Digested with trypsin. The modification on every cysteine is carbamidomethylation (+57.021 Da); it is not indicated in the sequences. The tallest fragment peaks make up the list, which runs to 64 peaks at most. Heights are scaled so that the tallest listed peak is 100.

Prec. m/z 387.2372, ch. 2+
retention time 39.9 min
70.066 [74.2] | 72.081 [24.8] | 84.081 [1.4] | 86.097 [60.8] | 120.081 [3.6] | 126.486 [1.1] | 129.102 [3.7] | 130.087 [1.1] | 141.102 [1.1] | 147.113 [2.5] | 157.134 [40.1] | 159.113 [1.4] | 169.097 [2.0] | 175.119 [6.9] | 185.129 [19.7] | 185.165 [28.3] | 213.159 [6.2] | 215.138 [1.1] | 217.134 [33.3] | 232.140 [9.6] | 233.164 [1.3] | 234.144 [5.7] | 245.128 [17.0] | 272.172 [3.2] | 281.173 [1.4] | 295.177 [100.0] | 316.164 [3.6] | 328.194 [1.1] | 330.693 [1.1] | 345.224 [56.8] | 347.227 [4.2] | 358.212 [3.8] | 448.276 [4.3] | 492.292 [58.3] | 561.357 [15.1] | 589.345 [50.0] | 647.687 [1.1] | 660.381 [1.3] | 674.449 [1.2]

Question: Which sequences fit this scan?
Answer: LAPFLGR
Match probability: 0.99

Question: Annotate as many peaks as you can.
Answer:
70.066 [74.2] [immonium P] | 72.081 [24.8] [unknown] | 84.081 [1.4] [unknown] | 86.097 [60.8] [immonium L/I] | 120.081 [3.6] [immonium F] | 126.486 [1.1] [unknown] | 129.102 [3.7] [unknown] | 130.087 [1.1] [unknown] | 141.102 [1.1] [AP-CO internal] | 147.113 [2.5] [unknown] | 157.134 [40.1] [a2] | 159.113 [1.4] [unknown] | 169.097 [2.0] [AP internal] | 175.119 [6.9] [y1] | 185.129 [19.7] [b2] | 185.165 [28.3] [unknown] | 213.159 [6.2] [unknown] | 215.138 [1.1] [unknown] | 217.134 [33.3] [PF-CO internal] | 232.140 [9.6] [y2] | 233.164 [1.3] [unknown] | 234.144 [5.7] [unknown] | 245.128 [17.0] [PF internal] | 272.172 [3.2] [unknown] | 281.173 [1.4] [unknown] | 295.177 [100.0] [y5^2+] | 316.164 [3.6] [APF internal] | 328.194 [1.1] [y3-NH3] | 330.693 [1.1] [y6^2+] | 345.224 [56.8] [y3] | 347.227 [4.2] [unknown] | 358.212 [3.8] [PFL internal] | 448.276 [4.3] [unknown] | 492.292 [58.3] [y4] | 561.357 [15.1] [unknown] | 589.345 [50.0] [y5] | 647.687 [1.1] [unknown] | 660.381 [1.3] [y6] | 674.449 [1.2] [unknown]